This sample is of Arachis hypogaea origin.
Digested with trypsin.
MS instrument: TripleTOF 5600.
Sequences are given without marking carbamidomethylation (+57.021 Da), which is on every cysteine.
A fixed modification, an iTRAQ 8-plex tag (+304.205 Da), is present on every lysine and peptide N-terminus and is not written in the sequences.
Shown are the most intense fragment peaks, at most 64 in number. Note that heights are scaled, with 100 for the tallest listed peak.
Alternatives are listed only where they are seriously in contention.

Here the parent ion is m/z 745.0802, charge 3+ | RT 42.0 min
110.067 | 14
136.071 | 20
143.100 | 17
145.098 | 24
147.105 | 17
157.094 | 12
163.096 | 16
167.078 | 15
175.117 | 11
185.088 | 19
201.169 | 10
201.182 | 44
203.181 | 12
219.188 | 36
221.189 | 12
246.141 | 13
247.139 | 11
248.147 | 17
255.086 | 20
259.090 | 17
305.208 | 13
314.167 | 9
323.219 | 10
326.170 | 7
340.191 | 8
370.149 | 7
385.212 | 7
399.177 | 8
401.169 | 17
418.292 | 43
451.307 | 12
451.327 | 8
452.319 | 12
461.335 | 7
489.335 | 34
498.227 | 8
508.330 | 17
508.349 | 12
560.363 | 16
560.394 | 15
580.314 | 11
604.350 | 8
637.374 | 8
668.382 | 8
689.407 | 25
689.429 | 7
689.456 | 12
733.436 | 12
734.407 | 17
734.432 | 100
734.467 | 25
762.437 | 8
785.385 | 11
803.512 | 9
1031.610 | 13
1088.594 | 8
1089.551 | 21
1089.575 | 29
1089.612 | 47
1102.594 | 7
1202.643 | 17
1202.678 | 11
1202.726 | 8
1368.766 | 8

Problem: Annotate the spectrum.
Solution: y1 451.327; y2 508.349; y3 637.374; y4 734.432; y7 1031.610; b1 418.292; b2 489.335; b3 560.363; b4 689.407; b8 1089.575; b9 1202.643; a2 461.335; int. AEL 314.167; int. DLP 326.170; cleaved tag 305.208

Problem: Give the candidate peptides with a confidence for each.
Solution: LAAELGDDLPSLPEGK
Conf.: 99%

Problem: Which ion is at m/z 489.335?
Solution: The signal at m/z 489.335 corresponds to b2, namely the first 2 residues (LA), charge 1+.

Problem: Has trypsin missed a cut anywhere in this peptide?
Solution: Count: 0.

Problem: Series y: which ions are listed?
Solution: y1, y2, y3, y4 and y7.